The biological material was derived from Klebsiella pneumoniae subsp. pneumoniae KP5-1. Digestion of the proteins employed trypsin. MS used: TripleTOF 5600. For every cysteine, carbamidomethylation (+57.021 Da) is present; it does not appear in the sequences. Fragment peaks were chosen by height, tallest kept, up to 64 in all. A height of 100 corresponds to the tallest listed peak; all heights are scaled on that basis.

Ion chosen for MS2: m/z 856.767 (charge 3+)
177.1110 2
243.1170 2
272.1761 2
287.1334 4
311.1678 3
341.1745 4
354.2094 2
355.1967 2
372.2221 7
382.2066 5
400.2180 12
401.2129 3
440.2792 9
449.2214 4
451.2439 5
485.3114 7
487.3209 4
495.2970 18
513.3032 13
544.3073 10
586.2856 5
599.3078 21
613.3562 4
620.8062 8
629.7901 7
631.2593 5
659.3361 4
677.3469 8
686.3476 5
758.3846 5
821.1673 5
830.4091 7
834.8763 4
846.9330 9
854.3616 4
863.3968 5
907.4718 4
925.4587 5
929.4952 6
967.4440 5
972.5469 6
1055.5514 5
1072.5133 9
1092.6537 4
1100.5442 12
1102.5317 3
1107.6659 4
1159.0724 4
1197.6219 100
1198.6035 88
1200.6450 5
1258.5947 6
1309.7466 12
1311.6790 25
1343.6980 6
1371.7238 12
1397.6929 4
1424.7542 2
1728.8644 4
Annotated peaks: 1197.62 is y12; 599.31 is y12++; 1100.54 is y11; 1371.72 is b14; 544.31 is y6; 1072.51 is b11; 677.35 is b14-H2O++; 620.81 is b13-H2O++; 372.22 is y4-H2O; 629.79 is b13++; 1258.59 is b13; 1343.70 is a14; 925.46 is b10; 758.38 is y8; 586.29 is b12++; 686.35 is b14++; 659.34 is y7; 907.47 is b10-H2O; 1397.69 is y14; 341.17 is int GPVS
Possible identities: {"AAEQGRPGSAFVSLPQDVVDGPVSGK": 0.90}
PTMs: none; Calculated monoisotopic mass: 2567.2980 Da; Explained intensity: 44%; Bonds covered: 9 of 25; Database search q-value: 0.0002; Stretches of unproven order: A1-A10, Q16-V18, G21-K26